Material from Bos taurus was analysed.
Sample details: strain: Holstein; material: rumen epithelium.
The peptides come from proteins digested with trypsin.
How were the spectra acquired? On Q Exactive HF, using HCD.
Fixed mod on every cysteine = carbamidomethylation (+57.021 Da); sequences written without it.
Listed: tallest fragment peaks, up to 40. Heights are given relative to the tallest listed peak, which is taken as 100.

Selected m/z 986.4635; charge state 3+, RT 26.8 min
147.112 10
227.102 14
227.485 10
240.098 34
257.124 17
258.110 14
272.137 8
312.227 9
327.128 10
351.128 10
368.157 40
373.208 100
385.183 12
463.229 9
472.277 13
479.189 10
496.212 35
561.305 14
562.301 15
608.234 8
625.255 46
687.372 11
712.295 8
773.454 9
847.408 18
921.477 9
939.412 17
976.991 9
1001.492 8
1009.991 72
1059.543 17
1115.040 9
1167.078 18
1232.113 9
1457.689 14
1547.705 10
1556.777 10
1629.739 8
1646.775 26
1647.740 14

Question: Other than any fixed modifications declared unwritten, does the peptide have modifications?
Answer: Yes, specifically cyclisation to pyroglutamate on the N-terminus.

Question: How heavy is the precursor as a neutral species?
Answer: (m/z − 1.00728) × 3 = 2956.369 Da.

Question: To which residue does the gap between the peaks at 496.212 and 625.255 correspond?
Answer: Observed difference: 129.043. Matching residue: glutamate (E). Residue mass: 129.043.

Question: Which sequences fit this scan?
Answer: [Gln->pyro-Glu]-QQQQESQVPEVHVEQQQQESQVPEK (0.99)

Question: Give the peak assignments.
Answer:
147.112 → y1
227.102 → internal PE
240.098 → b2
257.124 → internal QQ
258.110 → internal QE
351.128 → b3-NH3
368.157 → b3
373.208 → y3
385.183 → internal QQQ
463.229 → internal PEVH
472.277 → y4
479.189 → b4-NH3
496.212 → b4
562.301 → internal PEVHV
608.234 → b5-NH3
625.255 → b5
687.372 → y6
712.295 → b6
847.408 → y14^2
939.412 → b8
1001.492 → y17-NH3^2
1009.991 → y17^2
1059.543 → y18^2
1115.040 → y19-NH3^2
1167.078 → y20^2
1457.689 → y12
1556.777 → y13
1629.739 → b14